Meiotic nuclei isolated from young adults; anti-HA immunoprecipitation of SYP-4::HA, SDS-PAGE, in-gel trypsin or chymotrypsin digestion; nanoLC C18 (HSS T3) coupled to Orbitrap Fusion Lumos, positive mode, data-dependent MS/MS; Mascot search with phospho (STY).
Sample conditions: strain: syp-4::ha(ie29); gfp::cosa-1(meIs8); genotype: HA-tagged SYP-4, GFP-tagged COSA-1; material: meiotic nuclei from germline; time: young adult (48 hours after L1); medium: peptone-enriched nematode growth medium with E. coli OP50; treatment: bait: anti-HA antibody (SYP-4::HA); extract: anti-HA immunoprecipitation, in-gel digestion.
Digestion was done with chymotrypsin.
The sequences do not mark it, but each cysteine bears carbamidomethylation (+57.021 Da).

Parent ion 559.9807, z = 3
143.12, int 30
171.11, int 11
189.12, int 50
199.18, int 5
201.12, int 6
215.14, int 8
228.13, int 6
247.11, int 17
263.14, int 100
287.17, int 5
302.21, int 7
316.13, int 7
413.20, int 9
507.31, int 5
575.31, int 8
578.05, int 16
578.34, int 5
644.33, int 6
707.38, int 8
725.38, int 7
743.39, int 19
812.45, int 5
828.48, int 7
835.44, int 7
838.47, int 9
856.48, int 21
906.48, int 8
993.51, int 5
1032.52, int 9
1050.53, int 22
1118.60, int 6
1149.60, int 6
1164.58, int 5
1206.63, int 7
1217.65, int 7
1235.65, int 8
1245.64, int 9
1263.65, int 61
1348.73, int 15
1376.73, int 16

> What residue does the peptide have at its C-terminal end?
Leucine or isoleucine, written L/I.

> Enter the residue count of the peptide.
Peptide length = 18 residues.

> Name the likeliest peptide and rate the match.
1. AGKHLAEQASGVGGLIGL, 99%

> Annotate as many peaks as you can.
189.12 y2
302.21 y3
507.31 b5
578.34 b6
707.38 b7
835.44 b8
906.48 b9
993.51 b10
1050.53 b11
1149.60 b12
575.31 b12++
1206.63 b13
1263.65 b14
1376.73 b15
171.11 y2-H2O
1032.52 b11-H2O
1245.64 b14-H2O
1235.65 a14
1348.73 a15
228.13 int GGL

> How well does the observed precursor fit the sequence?
Using the theoretical m/z of 559.9809, one obtains an error of -0.4 ppm.

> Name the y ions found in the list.
y2 and y3.